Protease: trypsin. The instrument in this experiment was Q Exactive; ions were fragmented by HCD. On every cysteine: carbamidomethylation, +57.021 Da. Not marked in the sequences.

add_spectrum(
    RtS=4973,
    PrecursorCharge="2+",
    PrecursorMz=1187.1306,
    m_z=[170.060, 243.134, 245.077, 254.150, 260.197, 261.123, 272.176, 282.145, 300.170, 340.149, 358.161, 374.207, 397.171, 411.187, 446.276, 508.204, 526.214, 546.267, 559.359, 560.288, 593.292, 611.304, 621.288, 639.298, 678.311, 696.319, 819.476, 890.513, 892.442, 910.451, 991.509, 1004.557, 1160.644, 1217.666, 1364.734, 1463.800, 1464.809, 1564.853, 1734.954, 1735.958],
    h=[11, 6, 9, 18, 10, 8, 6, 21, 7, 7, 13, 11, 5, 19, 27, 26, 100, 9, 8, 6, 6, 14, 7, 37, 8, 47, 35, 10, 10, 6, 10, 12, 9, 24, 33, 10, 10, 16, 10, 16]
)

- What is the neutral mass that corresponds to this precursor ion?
  2372.247 Da, from (m/z − 1.00728) × 2.

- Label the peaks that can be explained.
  [(260.197, "y_2 +LK"), (446.276, "y_3 +W"), (559.359, "y_4 +I"), (819.476, "y_6 +PY"), (890.513, "y_7 +A"), (1004.557, "y_8 +N"), (1160.644, "y_10 +GV"), (1217.666, "y_11 +G"), (1364.734, "y_12 +F"), (1463.800, "y_13 +V"), (1564.853, "y_14 +T"), (1734.954, "y_16 +GL"), (282.145, "b_3 +(-17.03)-QGL"), (411.187, "b_4 +E"), (526.214, "b_5 +D"), (639.298, "b_6 +I"), (696.319, "b_7 +G"), (910.451, "b_9 +LT"), (508.204, "b_5-H2O"), (621.288, "b_6-H2O"), (678.311, "b_7-H2O"), (892.442, "b_9-H2O"), (991.509, "b_10-H2O"), (254.150, "a_3"), (611.304, "a_6"), (243.134, "int(LE)"), (245.077, "int(ED)"), (261.123, "int(PY)"), (272.176, "int(IW-CO)"), (300.170, "int(IW)"), (340.149, "int(LED-H2O)"), (358.161, "int(LED)"), (374.207, "int(PYI)"), (560.288, "int(PYIW)"), (1464.809, "y_13 M+1"), (1735.958, "y_16 M+1")]

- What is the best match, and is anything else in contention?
  (-17.03)-QGLEDIGLTVFGGVNAPYIWLK (0.99)

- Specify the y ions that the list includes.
  y2, y3, y4, y6, y7, y8, y10, y11, y12, y13, y14 and y16.

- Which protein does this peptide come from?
  LL-diaminopimelate aminotransferase (dapL, A3DK17, Acetivibrio thermocellus), residues 330 to 351.

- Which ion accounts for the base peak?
  Identity of m/z 526.214: b_5 - the first 5 residues (QGLED), charge 1+.